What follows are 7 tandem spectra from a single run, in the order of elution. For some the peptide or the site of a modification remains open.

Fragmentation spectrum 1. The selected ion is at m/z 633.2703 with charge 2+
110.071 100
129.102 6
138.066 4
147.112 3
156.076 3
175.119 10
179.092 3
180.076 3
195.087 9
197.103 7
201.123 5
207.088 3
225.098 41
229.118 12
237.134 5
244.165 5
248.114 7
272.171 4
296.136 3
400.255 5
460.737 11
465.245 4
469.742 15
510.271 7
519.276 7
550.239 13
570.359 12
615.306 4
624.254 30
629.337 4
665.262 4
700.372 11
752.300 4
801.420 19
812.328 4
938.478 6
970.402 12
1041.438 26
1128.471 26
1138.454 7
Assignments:
Imm-H: 110.071
y1: 175.119
a2: 197.103
b2-H2O: 207.088
b2: 225.098
b3: 296.136
y4: 550.239
y5: 665.262
y6: 812.328
y8: 970.402
y9: 1041.438
y10: 1128.471
Best hit: HSAGTFDC[+57.0215]QSR
Reliability: 99%
Modifications: carbamidomethylation on C8; Source protein: L-ascorbate peroxidase 1, cytosolic (APX1, Q05431); Taxon: Arabidopsis thaliana; Order not fixed by the main ion series: G4-T5, C8-S10

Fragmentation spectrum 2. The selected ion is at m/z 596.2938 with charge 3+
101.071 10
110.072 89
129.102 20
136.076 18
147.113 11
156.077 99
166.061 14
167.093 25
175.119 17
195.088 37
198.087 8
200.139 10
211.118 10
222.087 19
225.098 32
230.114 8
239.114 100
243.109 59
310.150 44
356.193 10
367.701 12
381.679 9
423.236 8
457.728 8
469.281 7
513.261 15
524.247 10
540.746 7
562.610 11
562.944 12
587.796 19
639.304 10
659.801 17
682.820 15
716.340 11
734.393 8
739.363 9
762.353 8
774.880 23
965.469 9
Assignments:
Imm-Q: 101.071
Imm-H: 110.072
Imm-Y: 136.076
y1: 156.077
a2: 211.118
y2-H2O: 225.098
b2: 239.114
y2: 243.109
b3: 310.150
y3: 356.193
y6^2: 367.701
b7^2: 381.679
b4: 423.236
y4: 469.281
y9^2: 513.261
y15^3: 562.610
y15^3 M+1: 562.944
y11^2: 639.304
b12^2: 659.801
y12^2: 682.820
b13^2: 716.340
y6: 734.393
y13^2: 739.363
b7: 762.353
y14^2: 774.880
Best hit: THAISHDAGYHQLISH
Reliability: 99%
Modifications: none; Order not fixed by the main ion series: H6-D7, A8-Y10, H11-Q12

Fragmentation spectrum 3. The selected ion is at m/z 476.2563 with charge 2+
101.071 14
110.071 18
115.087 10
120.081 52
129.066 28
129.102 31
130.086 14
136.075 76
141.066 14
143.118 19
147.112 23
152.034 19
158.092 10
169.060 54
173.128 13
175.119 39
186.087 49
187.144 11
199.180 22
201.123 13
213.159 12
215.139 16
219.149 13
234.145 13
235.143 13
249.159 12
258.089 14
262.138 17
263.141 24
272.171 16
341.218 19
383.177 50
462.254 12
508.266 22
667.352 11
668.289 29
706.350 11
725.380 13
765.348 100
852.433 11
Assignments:
Imm-Q: 101.071
Imm-F: 120.081
a2: 129.102
y1-NH3: 158.092
y1: 175.119
y2: 272.171
y5: 667.352
y7: 852.433
Best hit: VGQTFFPR
Reliability: 70%

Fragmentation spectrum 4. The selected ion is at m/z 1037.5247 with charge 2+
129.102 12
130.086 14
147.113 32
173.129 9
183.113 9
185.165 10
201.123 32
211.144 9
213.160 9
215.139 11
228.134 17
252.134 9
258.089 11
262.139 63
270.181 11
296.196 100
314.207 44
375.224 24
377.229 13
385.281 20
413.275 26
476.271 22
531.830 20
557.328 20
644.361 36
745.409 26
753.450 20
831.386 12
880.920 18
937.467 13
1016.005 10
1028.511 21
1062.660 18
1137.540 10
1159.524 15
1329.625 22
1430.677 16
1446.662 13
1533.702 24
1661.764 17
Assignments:
y1-H2O: 129.102
y1-NH3: 130.086
y1: 147.113
a2: 173.129
b2-H2O: 183.113
int IV-CO: 185.165
b2: 201.123
int IV: 213.160
int TI: 215.139
int VQ: 228.134
y2: 262.139
b3-H2O: 296.196
b3: 314.207
y3: 375.224
a4: 385.281
b4: 413.275
y4: 476.271
y6: 644.361
y7: 745.409
y15^2: 831.386
y16^2: 880.920
y17^2: 937.467
precursor-H2O^2: 1028.511
y10: 1159.524
b12: 1329.625
b13: 1430.677
y13: 1446.662
y14: 1533.702
y15: 1661.764
Best hit: VTIVQSSTVYNDTPATIDK, carrying a sodium ion in place of a proton (+21.982 Da) at an undetermined site
Reliability: 45%
Runners-up: VTIVQSSTVYNDTPATLDK with a sodium ion in place of a proton (+21.982 Da) (unlocalised) (prob. 45%)

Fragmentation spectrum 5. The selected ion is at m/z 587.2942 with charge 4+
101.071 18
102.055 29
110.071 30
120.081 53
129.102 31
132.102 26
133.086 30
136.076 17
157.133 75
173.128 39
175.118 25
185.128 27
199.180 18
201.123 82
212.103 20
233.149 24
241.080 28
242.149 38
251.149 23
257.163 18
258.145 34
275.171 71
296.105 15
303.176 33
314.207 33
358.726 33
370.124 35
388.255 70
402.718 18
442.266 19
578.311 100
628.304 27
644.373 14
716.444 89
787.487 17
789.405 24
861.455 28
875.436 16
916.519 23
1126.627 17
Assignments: nothing assigned
Best hit: no reliable match

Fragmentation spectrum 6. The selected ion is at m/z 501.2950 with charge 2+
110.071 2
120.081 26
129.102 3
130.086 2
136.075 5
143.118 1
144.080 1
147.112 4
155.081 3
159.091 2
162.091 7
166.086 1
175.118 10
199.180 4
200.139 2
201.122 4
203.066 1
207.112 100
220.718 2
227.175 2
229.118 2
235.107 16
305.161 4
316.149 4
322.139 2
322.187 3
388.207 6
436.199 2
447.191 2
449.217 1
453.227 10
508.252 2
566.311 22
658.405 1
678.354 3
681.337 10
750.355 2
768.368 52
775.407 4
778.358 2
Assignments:
Imm-F: 120.081
y1: 175.118
a2: 199.180
b2: 227.175
y7^2: 388.207
y4: 508.252
y6: 678.354
y7: 775.407
Best hit: ILPGLAFDR
Reliability: 55%

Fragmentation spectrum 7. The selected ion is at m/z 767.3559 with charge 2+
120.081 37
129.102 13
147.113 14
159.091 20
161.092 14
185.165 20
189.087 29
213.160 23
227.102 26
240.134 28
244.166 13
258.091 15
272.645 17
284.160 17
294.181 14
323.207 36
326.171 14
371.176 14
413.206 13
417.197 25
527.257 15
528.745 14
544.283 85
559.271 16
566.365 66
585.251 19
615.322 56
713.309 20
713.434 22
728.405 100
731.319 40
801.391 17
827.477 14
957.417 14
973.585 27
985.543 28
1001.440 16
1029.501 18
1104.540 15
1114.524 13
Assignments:
Imm-F: 120.081
y1-H2O: 129.102
y1: 147.113
Imm-W: 159.091
y2: 294.181
y6: 801.391
y8: 1029.501
Best hit: SSSGWDLYSWAFK
Reliability: 80%

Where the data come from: The sample analysed here came from Arabidopsis thaliana. Conditions of this sample: material: anthers; time: flower stage 12-15; genotype: wild type; extract: anti-FLAG immunoprecipitation. Protein digestion was performed with trypsin. Acquisition details: instrument LTQ, fragmentation HCD.